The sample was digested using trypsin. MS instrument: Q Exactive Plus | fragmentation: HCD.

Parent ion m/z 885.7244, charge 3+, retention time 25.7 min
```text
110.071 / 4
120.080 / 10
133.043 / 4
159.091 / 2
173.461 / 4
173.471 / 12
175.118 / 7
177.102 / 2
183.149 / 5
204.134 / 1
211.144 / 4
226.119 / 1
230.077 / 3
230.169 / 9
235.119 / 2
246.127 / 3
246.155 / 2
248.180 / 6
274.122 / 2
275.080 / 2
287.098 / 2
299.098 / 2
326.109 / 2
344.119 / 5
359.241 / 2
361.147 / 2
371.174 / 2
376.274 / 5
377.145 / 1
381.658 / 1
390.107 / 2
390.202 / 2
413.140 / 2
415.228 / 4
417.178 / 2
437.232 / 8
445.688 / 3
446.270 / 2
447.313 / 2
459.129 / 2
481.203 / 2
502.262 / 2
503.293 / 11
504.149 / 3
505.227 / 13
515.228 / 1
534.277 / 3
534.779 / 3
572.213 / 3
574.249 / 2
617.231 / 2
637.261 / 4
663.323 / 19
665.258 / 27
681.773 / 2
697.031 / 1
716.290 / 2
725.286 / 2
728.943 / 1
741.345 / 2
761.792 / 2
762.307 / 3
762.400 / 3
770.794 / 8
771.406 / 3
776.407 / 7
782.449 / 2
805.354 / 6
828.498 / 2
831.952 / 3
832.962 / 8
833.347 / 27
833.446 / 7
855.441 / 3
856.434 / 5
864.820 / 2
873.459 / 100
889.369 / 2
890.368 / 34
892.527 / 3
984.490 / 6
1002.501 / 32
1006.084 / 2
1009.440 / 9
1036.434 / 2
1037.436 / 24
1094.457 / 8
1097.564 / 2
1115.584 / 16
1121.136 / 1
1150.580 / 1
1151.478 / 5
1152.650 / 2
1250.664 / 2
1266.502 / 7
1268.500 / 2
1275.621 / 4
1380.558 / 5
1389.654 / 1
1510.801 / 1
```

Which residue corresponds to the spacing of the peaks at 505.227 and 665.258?
Observed 160.031, residue mass 160.031, matched to cysteine (C) with carbamidomethylation.

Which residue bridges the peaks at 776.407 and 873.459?
A residue mass of 97.053, that of proline (P), matches the observed gap of 97.052.

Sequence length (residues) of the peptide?
Length: 22 residues.

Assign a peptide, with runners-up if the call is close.
1) [+229.1629]-C[+57.0215]DC[+57.0215]PAGFGGDNC[+57.0215]LEPLC[+57.0215]GSLAR [confident, 99%]

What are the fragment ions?
873.459 (y8), 890.368 (b6), 1002.501 (y9), 833.347 (b5), 665.258 (b3), 1037.436 (b7), 663.323 (y6), 1115.584 (y10), 505.227 (b2), 503.293 (y5), 120.080 (imm F), 1009.440 (a7), 230.169 (cleaved tag), 1094.457 (b8), 437.232 (y8++), 175.118 (y1), 1266.502 (b10), 776.407 (y7), 805.354 (a5), 984.490 (y9-H2O), 183.149 (internal PL-CO), 1380.558 (b11), 344.119 (internal GGDN), 1151.478 (b9), 856.434 (y8-NH3), 1275.621 (y11), 637.261 (a3), 211.144 (internal PL), 133.043 (imm C(cam)), 230.077 (internal DN), 762.307 (b4), 246.127 (internal C[+57.0215]L-CO), 855.441 (y8-H2O), 446.270 (y4), 275.080 (internal NC[+57.0215]), 274.122 (internal C[+57.0215]L), 371.174 (internal PLC[+57.0215]), 390.202 (b1), 390.107 (internal DNC[+57.0215]), 246.155 (y2), 359.241 (y3), 287.098 (internal GDN), 515.228 (internal PLC[+57.0215]GS), 1389.654 (y12), 226.119 (internal PAG), 377.145 (internal FGGD)

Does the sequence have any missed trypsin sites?
No, none.

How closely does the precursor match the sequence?
The error is -1.3 ppm relative to the theoretical m/z of 885.7256.

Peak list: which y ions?
y1, y2, y3, y4, y5, y6, y7, y8, y9, y10, y11 and y12.